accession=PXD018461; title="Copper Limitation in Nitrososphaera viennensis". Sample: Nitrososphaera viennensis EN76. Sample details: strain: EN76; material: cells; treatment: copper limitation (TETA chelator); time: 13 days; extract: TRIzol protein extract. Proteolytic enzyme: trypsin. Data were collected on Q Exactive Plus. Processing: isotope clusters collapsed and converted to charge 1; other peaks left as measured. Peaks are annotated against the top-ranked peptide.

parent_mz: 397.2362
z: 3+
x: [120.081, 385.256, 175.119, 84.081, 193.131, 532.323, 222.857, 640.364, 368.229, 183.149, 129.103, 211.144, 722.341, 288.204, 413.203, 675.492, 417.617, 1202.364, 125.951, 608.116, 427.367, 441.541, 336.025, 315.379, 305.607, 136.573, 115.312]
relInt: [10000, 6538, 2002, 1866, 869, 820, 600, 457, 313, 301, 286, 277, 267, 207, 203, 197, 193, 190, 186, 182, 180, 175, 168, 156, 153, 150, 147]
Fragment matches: {"175.119": "y1", "288.204": "y2", "385.256": "y3", "193.131": "y3++", "532.323": "y4", "368.229": "y3-NH3", "211.144": "b2-NH3", "640.364": "b6-H2O", "84.081": "immonium K-NH3", "120.081": "immonium F"}
Top hit: KVLESTFPLR
Confidence in the match: 0.90
Other candidates: none close
Molecular formula: C55H92N14O15 | Theoretical neutral mass: 1188.6867 Da | Intensity explained: 86% | Bond coverage: 4 of 9 | Precursor neutral mass: 1188.687 Da | Order not shown by the fragments: K1-T6